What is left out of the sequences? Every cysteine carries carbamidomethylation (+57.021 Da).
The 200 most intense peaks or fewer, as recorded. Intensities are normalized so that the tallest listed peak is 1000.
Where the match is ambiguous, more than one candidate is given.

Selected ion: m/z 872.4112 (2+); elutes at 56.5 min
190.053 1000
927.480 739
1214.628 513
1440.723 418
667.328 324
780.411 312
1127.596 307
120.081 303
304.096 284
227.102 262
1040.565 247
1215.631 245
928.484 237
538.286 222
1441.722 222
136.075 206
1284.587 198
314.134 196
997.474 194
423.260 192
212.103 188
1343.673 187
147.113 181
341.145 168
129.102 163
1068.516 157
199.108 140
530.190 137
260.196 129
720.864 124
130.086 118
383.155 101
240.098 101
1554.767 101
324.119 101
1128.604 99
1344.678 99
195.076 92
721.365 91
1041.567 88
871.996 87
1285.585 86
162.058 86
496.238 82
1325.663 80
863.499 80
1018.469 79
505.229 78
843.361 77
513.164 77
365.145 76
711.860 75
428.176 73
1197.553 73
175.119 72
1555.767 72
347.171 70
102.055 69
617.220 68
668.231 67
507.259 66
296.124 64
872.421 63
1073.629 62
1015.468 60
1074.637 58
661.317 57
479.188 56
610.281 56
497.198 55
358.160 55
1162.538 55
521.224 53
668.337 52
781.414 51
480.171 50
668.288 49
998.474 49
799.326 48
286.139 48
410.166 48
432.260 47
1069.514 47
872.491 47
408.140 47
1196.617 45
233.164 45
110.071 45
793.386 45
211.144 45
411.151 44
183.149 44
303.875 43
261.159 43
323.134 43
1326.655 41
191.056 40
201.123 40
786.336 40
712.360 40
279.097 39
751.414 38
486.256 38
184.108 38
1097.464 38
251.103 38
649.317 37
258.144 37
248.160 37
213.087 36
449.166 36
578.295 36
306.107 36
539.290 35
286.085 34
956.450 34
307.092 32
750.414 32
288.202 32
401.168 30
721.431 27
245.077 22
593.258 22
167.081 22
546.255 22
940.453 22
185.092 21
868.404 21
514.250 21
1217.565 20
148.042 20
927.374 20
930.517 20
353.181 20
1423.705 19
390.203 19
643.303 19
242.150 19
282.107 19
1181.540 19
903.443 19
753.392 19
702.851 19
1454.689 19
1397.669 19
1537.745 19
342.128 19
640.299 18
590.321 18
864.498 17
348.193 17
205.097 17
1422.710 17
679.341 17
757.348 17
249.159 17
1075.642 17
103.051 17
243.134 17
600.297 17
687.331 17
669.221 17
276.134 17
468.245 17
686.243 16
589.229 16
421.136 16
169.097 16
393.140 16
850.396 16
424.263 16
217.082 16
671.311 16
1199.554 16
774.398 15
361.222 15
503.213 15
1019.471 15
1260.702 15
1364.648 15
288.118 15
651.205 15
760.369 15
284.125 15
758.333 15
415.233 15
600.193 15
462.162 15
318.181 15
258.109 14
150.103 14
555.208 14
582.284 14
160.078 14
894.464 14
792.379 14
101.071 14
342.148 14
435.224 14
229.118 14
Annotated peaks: [(147.113, "y(1) +K"), (260.196, "y(2) +L"), (423.260, "y(3) +Y"), (538.286, "y(4) +D"), (667.328, "y(5) +E"), (780.411, "y(6) +I"), (927.480, "y(7) +F"), (1040.565, "y(8) +I"), (1127.596, "y(9) +S"), (1214.628, "y(10) +S"), (1343.673, "y(11) +E"), (1440.723, "y(12) +P"), (720.864, "y(12)^2+"), (1554.767, "y(13) +N"), (190.053, "b(1) +(ac)-M(ox)"), (304.096, "b(2) +N"), (530.190, "b(4) +PE"), (617.220, "b(5) +S"), (129.102, "y(1)-H2O"), (130.086, "y(1)-NH3"), (649.317, "y(5)-H2O"), (1196.617, "y(10)-H2O"), (1325.663, "y(11)-H2O"), (1422.710, "y(12)-H2O"), (1423.705, "y(12)-NH3"), (711.860, "y(12)-H2O^2+"), (1537.745, "y(13)-NH3"), (240.098, "b(2)-CH4SO"), (286.085, "b(2)-H2O"), (513.164, "b(4)-NH3"), (600.193, "b(5)-NH3"), (686.243, "b(6)-H2O"), (799.326, "b(7)-H2O"), (162.058, "a(1)"), (589.229, "a(5)"), (184.108, "int. NP-CO"), (199.108, "int. PE-CO"), (201.123, "int. SI"), (212.103, "int. NP"), (217.082, "int. ES"), (227.102, "int. PE"), (233.164, "int. IF-CO"), (243.134, "int. IE"), (245.077, "int. ED"), (251.103, "int. DY-CO"), (261.159, "int. IF"), (279.097, "int. DY"), (296.124, "int. PES-H2O"), (314.134, "int. PES"), (323.134, "int. NPE-H2O"), (341.145, "int. NPE"), (348.193, "int. SIF"), (358.160, "int. IED"), (390.203, "int. FIE"), (401.168, "int. PESS"), (408.140, "int. EDY"), (428.176, "int. NPES"), (435.224, "int. SSIF"), (505.229, "int. FIED"), (514.250, "int. PESSI"), (521.224, "int. IEDY"), (661.317, "int. PESSIF"), (102.055, "E immonium"), (120.081, "F immonium"), (136.075, "Y immonium"), (191.056, "b(1) 13C"), (342.148, "int. NPE 13C"), (424.263, "y(3) 13C"), (539.290, "y(4) 13C"), (668.337, "y(5) 13C"), (712.360, "y(12)-H2O^2+ 13C"), (721.365, "y(12)^2+ 13C"), (781.414, "y(6) 13C"), (928.484, "y(7) 13C"), (1041.567, "y(8) 13C"), (1128.604, "y(9) 13C"), (1215.631, "y(10) 13C"), (1326.655, "y(11)-H2O 13C"), (1344.678, "y(11) 13C"), (1441.722, "y(12) 13C"), (1555.767, "y(13) 13C")]
First choice: (ac)-M(ox)NPESSIFIEDYLK
Confidence: secure, 99%
Modified residues: acetylation on the N-terminus and oxidation on M1 | Molecular formula: C78H118N16O27S | Theoretical neutral mass: 1742.8073 Da | Precursor mass error: +0.3 ppm | Matched intensity: 70% | Protein match: Apolipoprotein L2 (APOL2, Q9BQE5) | Location: 1-14

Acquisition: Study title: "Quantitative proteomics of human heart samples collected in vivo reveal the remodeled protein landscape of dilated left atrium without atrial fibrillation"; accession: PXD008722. Sample species: Homo sapiens. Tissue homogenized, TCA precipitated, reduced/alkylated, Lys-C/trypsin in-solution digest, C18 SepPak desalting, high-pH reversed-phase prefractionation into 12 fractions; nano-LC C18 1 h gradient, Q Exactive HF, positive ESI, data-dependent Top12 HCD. Conditions of this sample: material: right atrium biopsy; clinical group: mitral valve regurgitation; fraction: 12. Proteins were proteolysed with trypsin. Tandem mass spectra were obtained by HCD.